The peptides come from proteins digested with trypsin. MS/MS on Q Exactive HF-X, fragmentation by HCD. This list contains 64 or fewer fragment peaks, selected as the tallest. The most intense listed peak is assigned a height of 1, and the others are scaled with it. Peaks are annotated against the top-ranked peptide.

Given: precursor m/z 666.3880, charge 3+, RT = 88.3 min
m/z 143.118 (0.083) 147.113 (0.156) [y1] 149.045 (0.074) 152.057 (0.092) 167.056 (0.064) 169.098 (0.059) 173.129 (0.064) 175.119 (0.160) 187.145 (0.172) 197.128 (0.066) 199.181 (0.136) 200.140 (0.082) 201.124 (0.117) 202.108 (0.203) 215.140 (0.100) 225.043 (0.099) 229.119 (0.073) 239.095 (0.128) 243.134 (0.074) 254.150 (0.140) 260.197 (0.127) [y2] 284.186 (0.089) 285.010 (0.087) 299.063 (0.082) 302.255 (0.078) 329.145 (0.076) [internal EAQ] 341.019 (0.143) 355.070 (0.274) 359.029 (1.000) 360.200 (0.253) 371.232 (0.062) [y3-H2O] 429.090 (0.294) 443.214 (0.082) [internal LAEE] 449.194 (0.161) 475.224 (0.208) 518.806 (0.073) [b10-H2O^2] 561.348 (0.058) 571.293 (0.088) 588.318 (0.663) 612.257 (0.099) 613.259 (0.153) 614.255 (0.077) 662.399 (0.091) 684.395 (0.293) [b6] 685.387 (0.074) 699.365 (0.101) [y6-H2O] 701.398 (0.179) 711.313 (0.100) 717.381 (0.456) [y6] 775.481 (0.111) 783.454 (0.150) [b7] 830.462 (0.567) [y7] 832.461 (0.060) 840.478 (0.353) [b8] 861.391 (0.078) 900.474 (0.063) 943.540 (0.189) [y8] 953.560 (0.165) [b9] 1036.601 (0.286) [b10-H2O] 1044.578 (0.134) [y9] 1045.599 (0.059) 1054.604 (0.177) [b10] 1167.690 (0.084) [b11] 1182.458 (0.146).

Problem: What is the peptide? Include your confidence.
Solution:
- KLAEEIVGLTLLEAQELK	0.99

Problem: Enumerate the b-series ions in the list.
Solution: b6, b7, b8, b9, b10 and b11.

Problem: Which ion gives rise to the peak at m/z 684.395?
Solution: The peak at m/z 684.395 is the ion b6, which here means the first 6 residues (KLAEEI), charge 1+.

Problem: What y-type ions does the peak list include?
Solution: y1, y2, y6, y7, y8 and y9.

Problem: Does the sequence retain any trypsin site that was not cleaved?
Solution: Yes, 1: after K1.